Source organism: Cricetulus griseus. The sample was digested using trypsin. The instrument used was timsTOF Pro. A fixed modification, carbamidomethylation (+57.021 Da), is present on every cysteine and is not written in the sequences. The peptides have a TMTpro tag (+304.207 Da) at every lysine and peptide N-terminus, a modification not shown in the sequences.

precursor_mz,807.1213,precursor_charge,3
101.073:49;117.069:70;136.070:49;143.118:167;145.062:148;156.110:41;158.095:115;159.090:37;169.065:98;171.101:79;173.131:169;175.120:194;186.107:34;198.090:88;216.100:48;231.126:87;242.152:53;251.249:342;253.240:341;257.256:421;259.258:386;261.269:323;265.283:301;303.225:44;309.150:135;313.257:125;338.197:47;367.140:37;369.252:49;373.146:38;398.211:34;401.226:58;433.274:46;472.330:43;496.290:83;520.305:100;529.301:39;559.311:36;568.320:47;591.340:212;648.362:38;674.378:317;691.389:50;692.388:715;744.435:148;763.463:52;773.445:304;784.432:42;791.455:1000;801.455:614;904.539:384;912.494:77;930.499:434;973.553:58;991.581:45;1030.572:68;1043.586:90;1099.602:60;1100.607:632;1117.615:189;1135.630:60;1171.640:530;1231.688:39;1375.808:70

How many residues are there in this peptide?
Peptide length = 23 residues.

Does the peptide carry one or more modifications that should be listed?
None.

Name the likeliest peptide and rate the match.
AGSATVLSGSIAGLEGGSQLALR (high)

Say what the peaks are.
145.062 int GS, 158.095 y1-NH3+, 175.120 y1+, 242.152 int QL, 401.226 y8++, 433.274 b2+, 472.330 y4+, 520.305 b3+, 591.340 b4+, 674.378 b5-H2O+, 692.388 b5+, 744.435 y7+, 763.463 a6+, 773.445 b6-H2O+, 784.432 y8-NH3+, 791.455 b6+, 801.455 y8+, 904.539 b7+, 912.494 y9-H2O+, 930.499 y9+, 973.553 b8-H2O+, 991.581 b8+, 1030.572 b9-H2O+, 1043.586 y10+, 1100.607 y11+, 1117.615 b10-H2O+, 1135.630 b10+, 1171.640 y12+

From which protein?
Unconventional myosin-XVIIIa (Myo18a, A0A9J7H4R5), residues 1026 to 1048 (other genes whose proteins hold it: 7).